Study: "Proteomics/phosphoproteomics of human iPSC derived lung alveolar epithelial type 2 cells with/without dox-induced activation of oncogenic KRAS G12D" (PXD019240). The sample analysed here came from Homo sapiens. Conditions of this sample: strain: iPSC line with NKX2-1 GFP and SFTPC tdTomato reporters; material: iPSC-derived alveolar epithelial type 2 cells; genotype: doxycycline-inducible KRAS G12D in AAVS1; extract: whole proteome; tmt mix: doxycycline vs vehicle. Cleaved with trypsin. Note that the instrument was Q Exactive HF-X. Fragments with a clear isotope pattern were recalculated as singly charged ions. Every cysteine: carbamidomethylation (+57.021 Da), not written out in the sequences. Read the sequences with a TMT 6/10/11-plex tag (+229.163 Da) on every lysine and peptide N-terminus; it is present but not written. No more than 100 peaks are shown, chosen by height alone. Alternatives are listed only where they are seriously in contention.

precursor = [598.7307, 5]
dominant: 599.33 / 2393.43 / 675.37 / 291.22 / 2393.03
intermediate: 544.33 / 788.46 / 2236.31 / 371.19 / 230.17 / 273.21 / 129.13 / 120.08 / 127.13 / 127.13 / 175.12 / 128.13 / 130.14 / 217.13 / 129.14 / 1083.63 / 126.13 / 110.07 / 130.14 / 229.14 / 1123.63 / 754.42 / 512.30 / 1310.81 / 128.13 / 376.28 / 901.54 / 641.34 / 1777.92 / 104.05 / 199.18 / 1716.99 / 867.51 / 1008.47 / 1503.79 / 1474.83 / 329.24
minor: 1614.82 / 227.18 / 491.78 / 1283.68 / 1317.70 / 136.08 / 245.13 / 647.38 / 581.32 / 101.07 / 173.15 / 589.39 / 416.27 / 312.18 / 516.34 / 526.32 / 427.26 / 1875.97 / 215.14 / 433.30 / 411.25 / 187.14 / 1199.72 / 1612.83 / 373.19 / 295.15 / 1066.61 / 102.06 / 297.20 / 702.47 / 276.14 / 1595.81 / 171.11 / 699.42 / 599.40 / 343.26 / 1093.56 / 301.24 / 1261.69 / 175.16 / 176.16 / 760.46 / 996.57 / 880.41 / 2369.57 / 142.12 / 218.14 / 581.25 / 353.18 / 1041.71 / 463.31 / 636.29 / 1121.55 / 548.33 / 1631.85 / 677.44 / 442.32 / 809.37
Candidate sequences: {"VSQMLILTPFQGQGHGAQLLETVHR": "confident, 99%"}
Mods: only the fixed ones | Molecular formula: C130[13C]4H218N37[15N]O37S | Share of listed intensity explained: 44% | Bond coverage: 17 of 24 | Taxon: Homo sapiens | Precursor neutral mass: 2988.617 Da
Labelled peaks: 175.12 y1, 312.18 y2, 411.25 y3, 512.30 y4, 641.34 y5, 754.42 y6, 867.51 y7, 1066.61 y9, 1123.63 y10, 1317.70 y12, 1777.92 y16, 329.24 b1, 416.27 b2, 544.33 b3, 675.37 b4, 788.46 b5, 901.54 b6, 295.15 y2-NH3, 1612.83 y15-H2O, 526.32 b3-H2O, 301.24 a1, 516.34 a3, 647.38 a4, 760.46 a5, 373.19 internal PFQ, 101.07 immonium Q, 102.06 immonium E, 104.05 immonium M, 110.07 immonium H, 120.08 immonium F, 230.17 intact tag, 126.13 reporter ion, 127.13 reporter ion, 127.13 reporter ion, 128.13 reporter ion, 128.13 reporter ion, 129.13 reporter ion, 129.14 reporter ion, 130.14 reporter ion, 130.14 reporter ion